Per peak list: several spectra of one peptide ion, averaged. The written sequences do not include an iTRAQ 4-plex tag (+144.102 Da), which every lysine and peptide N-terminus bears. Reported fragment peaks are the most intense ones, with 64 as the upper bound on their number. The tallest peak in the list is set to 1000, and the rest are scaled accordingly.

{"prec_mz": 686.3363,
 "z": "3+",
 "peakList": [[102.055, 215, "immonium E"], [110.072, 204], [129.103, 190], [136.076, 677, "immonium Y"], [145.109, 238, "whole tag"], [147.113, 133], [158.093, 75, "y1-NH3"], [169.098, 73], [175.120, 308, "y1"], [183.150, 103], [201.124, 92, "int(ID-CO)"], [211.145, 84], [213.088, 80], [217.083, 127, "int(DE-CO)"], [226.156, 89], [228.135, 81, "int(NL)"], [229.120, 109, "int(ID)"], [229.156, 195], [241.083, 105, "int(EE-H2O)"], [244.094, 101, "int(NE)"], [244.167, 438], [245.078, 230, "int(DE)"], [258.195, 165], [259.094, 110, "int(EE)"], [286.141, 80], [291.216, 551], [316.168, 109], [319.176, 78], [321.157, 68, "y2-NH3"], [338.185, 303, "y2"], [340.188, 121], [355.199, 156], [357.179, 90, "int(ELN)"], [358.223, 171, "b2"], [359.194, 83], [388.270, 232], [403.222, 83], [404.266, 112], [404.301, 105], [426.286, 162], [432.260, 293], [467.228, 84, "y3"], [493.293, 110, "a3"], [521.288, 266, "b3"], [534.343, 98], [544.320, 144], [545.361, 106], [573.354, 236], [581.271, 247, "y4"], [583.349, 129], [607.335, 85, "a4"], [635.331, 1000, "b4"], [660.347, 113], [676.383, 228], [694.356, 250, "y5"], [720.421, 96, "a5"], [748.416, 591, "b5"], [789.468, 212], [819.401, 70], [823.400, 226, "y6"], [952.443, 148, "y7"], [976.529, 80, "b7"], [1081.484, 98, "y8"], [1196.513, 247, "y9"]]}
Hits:
1. VNYNLIDEEELNEYR - near certain, 99%
PTMs: only the fixed ones; Calculated mass: 2055.9871 Da; Cleavages seen: 13 of 14

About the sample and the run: In terms of species, the sample is from Plasmodium falciparum. Peptide fragmentation: HCD.